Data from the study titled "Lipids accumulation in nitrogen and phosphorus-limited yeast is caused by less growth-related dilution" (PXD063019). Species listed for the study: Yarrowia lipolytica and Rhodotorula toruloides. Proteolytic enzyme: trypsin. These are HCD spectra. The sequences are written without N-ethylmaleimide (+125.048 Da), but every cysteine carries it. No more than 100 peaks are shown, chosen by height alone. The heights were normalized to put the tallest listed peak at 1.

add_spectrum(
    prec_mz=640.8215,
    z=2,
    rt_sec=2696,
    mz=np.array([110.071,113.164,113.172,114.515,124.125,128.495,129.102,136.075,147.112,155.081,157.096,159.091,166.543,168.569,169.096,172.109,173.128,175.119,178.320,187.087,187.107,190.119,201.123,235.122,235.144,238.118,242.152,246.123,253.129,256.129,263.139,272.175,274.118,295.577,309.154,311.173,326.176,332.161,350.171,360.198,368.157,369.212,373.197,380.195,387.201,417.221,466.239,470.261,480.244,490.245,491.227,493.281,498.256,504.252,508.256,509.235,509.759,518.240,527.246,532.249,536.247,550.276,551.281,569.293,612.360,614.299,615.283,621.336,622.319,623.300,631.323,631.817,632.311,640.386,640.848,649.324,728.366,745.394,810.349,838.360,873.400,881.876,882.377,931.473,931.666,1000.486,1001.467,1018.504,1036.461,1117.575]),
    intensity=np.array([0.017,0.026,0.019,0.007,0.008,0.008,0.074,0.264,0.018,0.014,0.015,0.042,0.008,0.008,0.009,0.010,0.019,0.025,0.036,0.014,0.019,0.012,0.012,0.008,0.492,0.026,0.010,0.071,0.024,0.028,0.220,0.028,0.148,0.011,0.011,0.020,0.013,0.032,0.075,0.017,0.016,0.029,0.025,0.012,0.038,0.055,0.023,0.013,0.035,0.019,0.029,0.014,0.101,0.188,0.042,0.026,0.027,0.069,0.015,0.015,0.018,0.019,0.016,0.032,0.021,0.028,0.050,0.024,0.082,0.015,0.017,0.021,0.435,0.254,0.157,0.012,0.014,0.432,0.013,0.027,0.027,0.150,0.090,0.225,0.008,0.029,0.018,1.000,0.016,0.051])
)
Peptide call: YVSWIQSGGQR (99%)
Modifications: none
Chemical formula: C57H85N17O17
Matched intensity: 70%
Measured neutral mass: 1279.628 Da
Residues the ladder does not order: G9-Q10
Assignments: 175.119: y1; 360.198: y3; 417.221: y4; 504.252: y5; 632.311: y6; 745.394: y7; 373.197: y7²⁺; 931.473: y8; 466.239: y8²⁺; 1018.504: y9; 509.759: y9²⁺; 1117.575: y10; 263.139: b2; 350.171: b3; 536.247: b4; 614.299: y6-H2O; 615.283: y6-NH3; 728.366: y7-NH3; 1000.486: y9-H2O; 332.161: b3-H2O; 518.240: b4-H2O; 631.323: b5-H2O; 235.144: a2; 508.256: a4; 631.817: p-H2O²⁺; 169.096: int VS-H2O; 187.107: int VS; 242.152: int IQ; 246.123: int SW-CO; 274.118: int SW; 387.201: int SWI; 136.075: Y immonium; 159.091: W immonium